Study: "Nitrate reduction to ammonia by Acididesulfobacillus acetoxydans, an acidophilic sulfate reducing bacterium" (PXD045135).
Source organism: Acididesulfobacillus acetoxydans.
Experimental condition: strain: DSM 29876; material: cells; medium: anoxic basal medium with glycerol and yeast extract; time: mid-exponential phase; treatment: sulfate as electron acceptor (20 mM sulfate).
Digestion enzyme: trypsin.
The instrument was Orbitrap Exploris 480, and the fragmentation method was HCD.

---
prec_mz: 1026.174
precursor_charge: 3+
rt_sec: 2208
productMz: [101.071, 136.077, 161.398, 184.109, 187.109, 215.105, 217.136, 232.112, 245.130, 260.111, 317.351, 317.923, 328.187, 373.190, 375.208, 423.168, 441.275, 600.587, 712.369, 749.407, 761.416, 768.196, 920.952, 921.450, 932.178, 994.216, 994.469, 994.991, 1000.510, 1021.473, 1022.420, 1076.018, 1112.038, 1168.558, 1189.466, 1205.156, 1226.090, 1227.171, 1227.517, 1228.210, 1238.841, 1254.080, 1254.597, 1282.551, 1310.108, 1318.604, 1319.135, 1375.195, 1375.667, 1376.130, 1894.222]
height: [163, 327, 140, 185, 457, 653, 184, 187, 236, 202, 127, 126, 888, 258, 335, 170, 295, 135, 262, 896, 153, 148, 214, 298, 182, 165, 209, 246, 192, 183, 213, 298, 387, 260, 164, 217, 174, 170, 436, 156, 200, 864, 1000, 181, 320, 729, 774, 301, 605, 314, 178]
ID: DVLLEGNNAYFGTGSDTPFTIDPYTGRR 90%
Modifications: none; Chemical formula: C136H202N36O46; Theoretical neutral mass: 3075.4574 Da; Protein: Trimethylamine methyltransferase MttB (DEACI_1268, A0A8S0Y2C3); Residues whose order the peaks leave open: D1-V2, G6-N7, N8-A9, G12-D16, T17-D22, P23-R28
Peaks accounted for:
immonium Y: 136.08
a2+: 187.11
b2+: 215.11
internal PF-CO: 217.14
internal PF: 245.13
b3+: 328.19
y6++: 375.21
b4+: 441.28
y12++: 712.37
y6+: 749.41
y17++: 920.95
y17++ iso1: 921.45
y18++: 994.47
y19++: 1076.02
y21++: 1168.56
y23++: 1254.08
y24-NH3++: 1310.11
y24++: 1318.60